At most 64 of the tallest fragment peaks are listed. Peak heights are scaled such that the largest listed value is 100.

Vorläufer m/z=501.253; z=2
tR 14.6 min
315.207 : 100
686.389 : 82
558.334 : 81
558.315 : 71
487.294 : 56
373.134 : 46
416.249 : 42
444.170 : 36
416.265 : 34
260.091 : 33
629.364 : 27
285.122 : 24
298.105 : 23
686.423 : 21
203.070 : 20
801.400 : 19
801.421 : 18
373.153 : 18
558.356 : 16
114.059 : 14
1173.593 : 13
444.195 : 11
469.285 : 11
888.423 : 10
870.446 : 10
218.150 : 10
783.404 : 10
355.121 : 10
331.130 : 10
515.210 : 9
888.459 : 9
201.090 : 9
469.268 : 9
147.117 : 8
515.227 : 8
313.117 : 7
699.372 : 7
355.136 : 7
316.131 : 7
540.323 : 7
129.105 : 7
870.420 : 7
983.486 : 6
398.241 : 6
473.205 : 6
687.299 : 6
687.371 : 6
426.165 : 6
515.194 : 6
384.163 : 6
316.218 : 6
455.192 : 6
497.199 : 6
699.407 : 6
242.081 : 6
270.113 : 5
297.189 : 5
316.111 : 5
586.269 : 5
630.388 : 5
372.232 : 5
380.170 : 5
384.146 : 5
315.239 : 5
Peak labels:
b1: 114.059
y1-18: 129.105
y1: 147.117
b2: 201.090
int SD: 203.070
y2: 218.150
int SDG-18: 242.081
int SDG: 260.091
y3-18: 297.189
b3-18: 298.105
y3: 315.207
b3: 316.111
int SDGA: 331.130
b4-18: 355.121
b4: 373.134
y4-18: 398.241
y4: 416.249
b5-18: 426.165
b5: 444.170
y5-18: 469.285
y5: 487.294
b6-18: 497.199
b6: 515.210
y6-18: 540.323
y6: 558.315
b7: 586.269
y7: 629.364
y8: 686.389
b8: 687.299
y9-18: 783.404
y9: 801.400
y10-18: 870.420
y10: 888.459
Top hit: (ac)-ASDGAAATPAK
P(correct): 0.99
PTMs: acetylation on the N-terminus | Calculated monoisotopic mass: 1000.4825 Da | Bonds covered: 10 of 10 | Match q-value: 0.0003 | Measured neutral mass: 1000.491 Da | Residues whose order the peaks leave open: none

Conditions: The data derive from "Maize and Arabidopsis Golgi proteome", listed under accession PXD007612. The study covers Arabidopsis thaliana and Zea mays. The peptides come from proteins digested with trypsin. For these measurements the instrument was TripleTOF 5600.